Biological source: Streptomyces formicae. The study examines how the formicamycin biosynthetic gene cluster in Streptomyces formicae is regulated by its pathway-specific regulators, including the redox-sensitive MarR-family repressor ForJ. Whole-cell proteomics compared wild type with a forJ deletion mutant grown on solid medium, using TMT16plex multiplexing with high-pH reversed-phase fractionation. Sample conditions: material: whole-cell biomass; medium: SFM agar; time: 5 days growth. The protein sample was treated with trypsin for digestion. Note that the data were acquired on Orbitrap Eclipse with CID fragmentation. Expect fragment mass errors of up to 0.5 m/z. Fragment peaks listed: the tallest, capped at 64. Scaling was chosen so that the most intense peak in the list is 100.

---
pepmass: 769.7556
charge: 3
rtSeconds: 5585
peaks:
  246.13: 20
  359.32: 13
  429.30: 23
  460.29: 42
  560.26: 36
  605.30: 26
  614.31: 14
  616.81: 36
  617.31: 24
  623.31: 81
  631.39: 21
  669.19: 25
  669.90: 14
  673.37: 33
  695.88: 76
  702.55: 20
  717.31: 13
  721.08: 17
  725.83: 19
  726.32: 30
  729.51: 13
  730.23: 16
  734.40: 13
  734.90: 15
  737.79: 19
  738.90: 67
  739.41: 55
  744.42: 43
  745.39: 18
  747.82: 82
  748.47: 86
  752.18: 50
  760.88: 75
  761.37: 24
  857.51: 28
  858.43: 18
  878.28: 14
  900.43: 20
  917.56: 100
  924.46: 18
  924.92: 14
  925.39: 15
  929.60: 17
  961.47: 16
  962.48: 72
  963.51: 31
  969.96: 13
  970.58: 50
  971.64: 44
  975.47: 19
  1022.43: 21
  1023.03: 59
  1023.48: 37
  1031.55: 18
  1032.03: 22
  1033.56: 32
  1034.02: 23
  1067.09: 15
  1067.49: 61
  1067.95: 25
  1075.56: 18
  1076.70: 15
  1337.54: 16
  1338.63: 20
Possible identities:
1. [TMTpro]-NVILLIGDGM[Oxidation]GDSEITLAR | very likely, 90%
Modifications: a TMTpro tag on the N-terminus and oxidation on M10 | Elemental formula: C93[13C]7H172N24[15N]2O33S | Matched intensity: 24% | Backbone bonds with an ion: 9 of 18 | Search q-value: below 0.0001 | Source protein: Alkaline phosphatase (KY5_4199c, A0A291QCJ4) | Residues: 53-71 | Organism: Streptomyces formicae | Precursor neutral mass: 2306.245 Da
Matched peaks: 246.13 [y2]; 359.32 [y3]; 460.29 [y4]; 614.31 [b3-NH3]; 631.39 [b3]; 669.19 [y13^2+]; 702.55 [b11^2+ or y6]; 726.32 [y14^2+]; 744.42 [b4]; 745.39 [b4 iso1]; 857.51 [b5]; 858.43 [b5 iso1]; 924.46 [b15^2+]; 961.47 [y9]; 970.58 [b6]; 975.47 [b16^2+]; 1032.03 [b17^2+]; 1067.49 [b18^2+]; 1337.54 [y13]